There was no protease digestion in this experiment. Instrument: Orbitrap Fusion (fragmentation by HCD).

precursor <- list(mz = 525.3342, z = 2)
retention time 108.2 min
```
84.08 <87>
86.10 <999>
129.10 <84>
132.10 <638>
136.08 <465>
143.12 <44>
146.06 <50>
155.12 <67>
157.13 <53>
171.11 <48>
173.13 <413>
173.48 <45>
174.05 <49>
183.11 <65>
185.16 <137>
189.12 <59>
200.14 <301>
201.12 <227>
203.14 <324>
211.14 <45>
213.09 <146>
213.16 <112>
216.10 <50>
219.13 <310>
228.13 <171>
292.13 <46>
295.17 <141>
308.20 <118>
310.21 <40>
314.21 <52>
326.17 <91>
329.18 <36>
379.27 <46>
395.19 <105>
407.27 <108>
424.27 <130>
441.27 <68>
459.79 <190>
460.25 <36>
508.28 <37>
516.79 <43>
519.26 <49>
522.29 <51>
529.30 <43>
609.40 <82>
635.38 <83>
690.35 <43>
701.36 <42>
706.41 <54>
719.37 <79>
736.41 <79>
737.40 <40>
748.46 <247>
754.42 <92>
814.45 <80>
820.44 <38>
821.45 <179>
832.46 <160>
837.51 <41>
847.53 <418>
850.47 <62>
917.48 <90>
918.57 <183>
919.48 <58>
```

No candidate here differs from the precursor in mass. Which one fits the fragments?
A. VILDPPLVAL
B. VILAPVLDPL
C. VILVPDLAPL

A: VILDPPLVAL. For the b and y ions, the match counts are 10 for A, 4 for B and 4 for C.

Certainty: 99%
Interpreted peaks:
- immonium L/I, 86.10
- y1, 132.10
- a2, 185.16
- y2, 203.14
- b2, 213.16
- int(PPL), 308.20
- int(PLV), 310.21
- int(LDP), 326.17
- int(PPLV), 407.27
- b4, 441.27
- y6, 609.40
- b6, 635.38
- y7-H2O, 706.41
- b7, 748.46
- y8, 837.51
- b8, 847.53
- b9, 918.57